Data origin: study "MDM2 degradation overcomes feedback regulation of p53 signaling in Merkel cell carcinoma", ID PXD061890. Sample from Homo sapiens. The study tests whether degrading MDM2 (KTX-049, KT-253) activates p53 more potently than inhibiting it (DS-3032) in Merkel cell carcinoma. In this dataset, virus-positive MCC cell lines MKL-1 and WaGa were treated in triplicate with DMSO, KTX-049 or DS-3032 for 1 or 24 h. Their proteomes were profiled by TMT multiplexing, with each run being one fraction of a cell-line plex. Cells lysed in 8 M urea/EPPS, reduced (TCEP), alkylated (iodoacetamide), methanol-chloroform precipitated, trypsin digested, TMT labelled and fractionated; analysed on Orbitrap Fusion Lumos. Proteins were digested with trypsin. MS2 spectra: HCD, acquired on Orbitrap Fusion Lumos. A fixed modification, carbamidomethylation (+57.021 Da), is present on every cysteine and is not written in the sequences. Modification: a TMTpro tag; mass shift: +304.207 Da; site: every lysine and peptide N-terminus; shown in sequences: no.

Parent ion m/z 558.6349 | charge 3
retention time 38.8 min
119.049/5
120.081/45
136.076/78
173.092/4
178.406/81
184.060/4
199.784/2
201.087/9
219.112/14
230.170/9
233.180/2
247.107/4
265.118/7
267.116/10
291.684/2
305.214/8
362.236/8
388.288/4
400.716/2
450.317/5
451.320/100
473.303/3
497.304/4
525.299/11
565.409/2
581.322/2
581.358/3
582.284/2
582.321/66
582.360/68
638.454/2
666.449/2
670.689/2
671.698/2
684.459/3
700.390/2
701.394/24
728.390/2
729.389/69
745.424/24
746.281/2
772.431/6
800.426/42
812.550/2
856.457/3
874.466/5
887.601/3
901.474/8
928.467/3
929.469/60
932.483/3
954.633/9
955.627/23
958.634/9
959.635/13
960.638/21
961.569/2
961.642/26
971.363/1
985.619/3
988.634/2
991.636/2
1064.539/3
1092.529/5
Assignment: GYGFAEYMK
Confidence in the match: almost certain, 99%
Modified residues: only the fixed ones; Elemental formula: C66[13C]14H118N12[15N]4O20S; Share of listed intensity explained: 70%; Organism: Homo sapiens; Neutral mass: 1672.883 Da
Ion assignments:
119.049/5 (none)
120.081/45 (F immonium)
136.076/78 (Y immonium)
173.092/4 (AE-CO internal)
178.406/81 (none)
184.060/4 (none)
199.784/2 (none)
201.087/9 (AE internal)
219.112/14 (FA internal)
230.170/9 (none)
233.180/2 (none)
247.107/4 (none)
265.118/7 (none)
267.116/10 (none)
291.684/2 (y(2) 2+)
305.214/8 (whole tag)
362.236/8 (b(1))
388.288/4 (none)
400.716/2 (none)
450.317/5 (none)
451.320/100 (y(1))
473.303/3 (none)
497.304/4 (a(2))
525.299/11 (b(2))
565.409/2 (none)
581.322/2 (none)
581.358/3 (none)
582.284/2 (none)
582.321/66 (b(3))
582.360/68 (y(2))
638.454/2 (none)
666.449/2 (none)
670.689/2 (none)
671.698/2 (none)
684.459/3 (none)
700.390/2 (none)
701.394/24 (a(4))
728.390/2 (none)
729.389/69 (b(4))
745.424/24 (y(3))
746.281/2 (none)
772.431/6 (a(5))
800.426/42 (b(5))
812.550/2 (none)
856.457/3 (y(4)-H2O)
874.466/5 (y(4))
887.601/3 (none)
901.474/8 (a(6))
928.467/3 (none)
929.469/60 (b(6))
932.483/3 (none)
954.633/9 (none)
955.627/23 (none)
958.634/9 (none)
959.635/13 (none)
960.638/21 (none)
961.569/2 (none)
961.642/26 (none)
971.363/1 (none)
985.619/3 (none)
988.634/2 (none)
991.636/2 (none)
1064.539/3 (a(7))
1092.529/5 (b(7))